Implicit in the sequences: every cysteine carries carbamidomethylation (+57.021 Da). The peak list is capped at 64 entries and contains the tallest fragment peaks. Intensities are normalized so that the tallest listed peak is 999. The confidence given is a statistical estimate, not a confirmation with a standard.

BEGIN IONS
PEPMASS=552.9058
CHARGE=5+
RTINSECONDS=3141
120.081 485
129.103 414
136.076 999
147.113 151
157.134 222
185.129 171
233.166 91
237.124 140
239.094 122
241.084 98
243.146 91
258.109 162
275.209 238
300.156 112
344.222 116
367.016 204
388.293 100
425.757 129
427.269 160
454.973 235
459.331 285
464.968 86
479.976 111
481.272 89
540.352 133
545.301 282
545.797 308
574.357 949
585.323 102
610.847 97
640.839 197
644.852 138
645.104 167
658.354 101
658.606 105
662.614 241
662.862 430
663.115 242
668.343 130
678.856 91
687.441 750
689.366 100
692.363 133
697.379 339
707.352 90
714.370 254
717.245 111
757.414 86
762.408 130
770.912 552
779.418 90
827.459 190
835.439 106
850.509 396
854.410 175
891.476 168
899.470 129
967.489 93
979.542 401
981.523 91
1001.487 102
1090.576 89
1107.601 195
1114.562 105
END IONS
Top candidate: IANKLFGEKTYQFLQEYLDAIKK
Est. probability: 99%
Next best: nothing close
PTMs: none | Formula: C130H202N30O36 | Intensity explained: 65% | Protein's organism: Homo sapiens | Precursor neutral mass: 2759.493 Da
Fragment annotation: 147.113 y1; 275.209 y2; 388.293 y3; 459.331 y4; 574.357 y5; 687.441 y6; 344.222 y6++; 850.509 y7; 425.757 y7++; 979.542 y8; 1107.601 y9; 610.847 y10++; 185.129 b2; 427.269 b4; 540.352 b5; 697.379 b12++; 770.912 b13++; 827.459 b14++; 891.476 b15++; 129.103 y1-H2O; 481.272 y8-H2O++; 1090.576 y9-NH3; 545.301 y9-H2O++; 545.797 y9-NH3++; 762.408 b13-NH3++; 157.134 a2; 243.146 int. NK; 258.109 int. QE; 300.156 int. LDA; 120.081 imm F; 136.076 imm Y

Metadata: The sample originates from Homo sapiens. The peptides result from digestion with trypsin. Tandem mass spectra were obtained by HCD.